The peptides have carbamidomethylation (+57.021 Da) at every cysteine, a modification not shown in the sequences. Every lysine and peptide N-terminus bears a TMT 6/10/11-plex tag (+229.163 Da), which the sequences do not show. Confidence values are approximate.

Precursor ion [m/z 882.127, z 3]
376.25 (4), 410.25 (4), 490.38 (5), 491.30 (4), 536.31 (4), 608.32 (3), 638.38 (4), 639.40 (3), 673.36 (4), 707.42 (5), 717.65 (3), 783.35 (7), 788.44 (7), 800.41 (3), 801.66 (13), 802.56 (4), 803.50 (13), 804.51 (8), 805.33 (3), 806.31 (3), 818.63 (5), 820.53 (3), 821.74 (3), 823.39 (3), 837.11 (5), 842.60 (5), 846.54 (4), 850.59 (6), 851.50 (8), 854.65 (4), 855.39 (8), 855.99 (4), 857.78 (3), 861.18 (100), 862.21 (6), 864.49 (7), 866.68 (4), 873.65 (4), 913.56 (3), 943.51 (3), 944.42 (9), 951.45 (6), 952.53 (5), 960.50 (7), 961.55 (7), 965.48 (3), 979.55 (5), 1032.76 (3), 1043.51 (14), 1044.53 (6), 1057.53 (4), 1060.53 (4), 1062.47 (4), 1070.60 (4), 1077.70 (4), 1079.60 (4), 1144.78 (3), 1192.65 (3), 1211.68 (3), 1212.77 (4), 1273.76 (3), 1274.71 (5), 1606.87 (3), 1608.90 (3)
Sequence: QM(ox)PIGGDVPALQLQYDHCK
P(correct): 0.99
Modifications: oxidation on M2
Chemical formula: C110[13C]8H188N28[15N]2O34S2
Monoisotopic mass: 2643.3555 Da
Observed mass: 2643.359 Da
Order not shown by the fragments: Q1-M2, P3-I4, G5-D7, P9-A10, L11-Q12
Annotated peaks:
y1 376.25
y2 536.31
y3 673.36
y4 788.44
y11²⁺ 801.66
b7 944.42
y5 951.45
y15²⁺ 965.48
b8 1043.51
b8 M+1 1044.53
y17²⁺ 1070.60
y6 1079.60
y7 1192.65
b10 1211.68

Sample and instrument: Biological source: Mus musculus. Protein digestion was performed with trypsin. Spectra were recorded on Orbitrap Fusion Lumos using CID fragmentation. Fragments were measured at unit resolution, so match them within 0.5 m/z.